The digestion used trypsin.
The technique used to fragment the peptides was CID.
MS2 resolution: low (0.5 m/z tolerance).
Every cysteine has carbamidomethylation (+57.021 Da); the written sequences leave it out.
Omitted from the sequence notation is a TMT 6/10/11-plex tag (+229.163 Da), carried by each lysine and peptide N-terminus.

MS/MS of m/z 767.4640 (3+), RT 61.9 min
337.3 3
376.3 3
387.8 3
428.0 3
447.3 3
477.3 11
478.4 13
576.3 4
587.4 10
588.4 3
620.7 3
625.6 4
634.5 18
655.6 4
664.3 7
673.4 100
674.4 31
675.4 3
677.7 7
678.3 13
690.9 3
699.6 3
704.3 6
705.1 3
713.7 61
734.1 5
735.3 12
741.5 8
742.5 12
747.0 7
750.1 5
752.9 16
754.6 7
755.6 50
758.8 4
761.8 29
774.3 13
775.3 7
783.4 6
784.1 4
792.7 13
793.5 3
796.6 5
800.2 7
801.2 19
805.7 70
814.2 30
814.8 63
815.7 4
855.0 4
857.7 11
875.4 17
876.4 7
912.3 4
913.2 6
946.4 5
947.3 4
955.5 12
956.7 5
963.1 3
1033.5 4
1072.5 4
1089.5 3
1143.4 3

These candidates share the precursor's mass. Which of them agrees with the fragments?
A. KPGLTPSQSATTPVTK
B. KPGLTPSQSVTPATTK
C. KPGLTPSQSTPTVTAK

Final answer: A, KPGLTPSQSATTPVTK.

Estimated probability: 0.99
Peak identities:
376.3,y1
477.3,y2
478.4,b5²⁺
576.3,y3
587.4,b1
588.4,b1 13C
634.5,b8²⁺
673.4,y4
674.4,y4 13C
678.3,b9²⁺
713.7,b10²⁺
741.5,b3
774.3,y5
775.3,y5 13C
814.8,b12²⁺
857.7,y15²⁺
875.4,y6
876.4,y6 13C
946.4,y7
955.5,b5
956.7,b5 13C
963.1,b15²⁺
1033.5,y8